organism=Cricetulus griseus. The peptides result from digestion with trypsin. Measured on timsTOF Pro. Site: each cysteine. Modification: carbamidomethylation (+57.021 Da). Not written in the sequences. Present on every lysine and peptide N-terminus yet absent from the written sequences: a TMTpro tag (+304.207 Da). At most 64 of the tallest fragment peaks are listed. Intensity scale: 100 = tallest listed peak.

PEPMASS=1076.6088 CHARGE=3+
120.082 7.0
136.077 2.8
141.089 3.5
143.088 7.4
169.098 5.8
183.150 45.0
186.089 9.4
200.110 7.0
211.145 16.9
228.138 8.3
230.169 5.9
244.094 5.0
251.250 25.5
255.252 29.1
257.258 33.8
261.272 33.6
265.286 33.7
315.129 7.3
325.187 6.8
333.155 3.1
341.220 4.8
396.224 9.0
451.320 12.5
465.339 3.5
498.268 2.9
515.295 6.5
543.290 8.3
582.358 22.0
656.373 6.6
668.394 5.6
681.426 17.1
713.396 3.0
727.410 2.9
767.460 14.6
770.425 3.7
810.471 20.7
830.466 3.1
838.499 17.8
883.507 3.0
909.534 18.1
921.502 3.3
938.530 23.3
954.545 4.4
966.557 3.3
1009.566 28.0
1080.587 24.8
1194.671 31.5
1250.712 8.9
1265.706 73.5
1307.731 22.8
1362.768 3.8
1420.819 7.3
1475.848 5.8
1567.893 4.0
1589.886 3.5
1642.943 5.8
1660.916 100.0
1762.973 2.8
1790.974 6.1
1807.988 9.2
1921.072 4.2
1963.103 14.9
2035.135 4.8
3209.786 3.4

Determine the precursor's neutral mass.
3226.805 Da, calculated as (m/z − 1.00728) × 3.

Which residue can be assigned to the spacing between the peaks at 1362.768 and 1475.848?
The observed gap, 113.080, agrees with the residue mass of leucine or isoleucine (L/I), 113.084.

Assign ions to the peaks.
* 1660.916 = b14+
* 1265.706 = b10+
* 183.150 = int(PI-CO)
* 1194.671 = b9+
* 1009.566 = y6+
* 938.530 = y5+
* 1307.731 = y10+
* 582.358 = y2+
* 810.471 = y4+
* 909.534 = b6+
* 838.499 = b5+
* 681.426 = y3+
* 211.145 = int(PI)
* 1963.103 = y16+
* 767.460 = b4+
* 451.320 = y1+
* 186.089 = int(NA)
* 1807.988 = b15+
* 396.224 = int(APIN)
* 1250.712 = y9+
* 543.290 = int(PINAF)
* 1420.819 = y11+
* 315.129 = int(AAGD)
* 120.082 = immonium F
* 325.187 = int(PIN)
* 656.373 = int(PINAFI)
* 1790.974 = b15-NH3+
* 169.098 = int(AP)
* 1475.848 = b12+
* 668.394 = b3+
* 244.094 = int(AGD)
* 2035.135 = b18+
* 341.220 = y3++
* 1921.072 = b16+
* 1567.893 = y12+
* 1362.768 = b11+
* 1589.886 = b13+
* 921.502 = y5-NH3+
* 966.557 = b7+
* 333.155 = int(NAF)
* 136.077 = immonium Y

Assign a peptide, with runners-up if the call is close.
LSYVAAGDLAPINAFIGGLAAQEVMK, probability 99%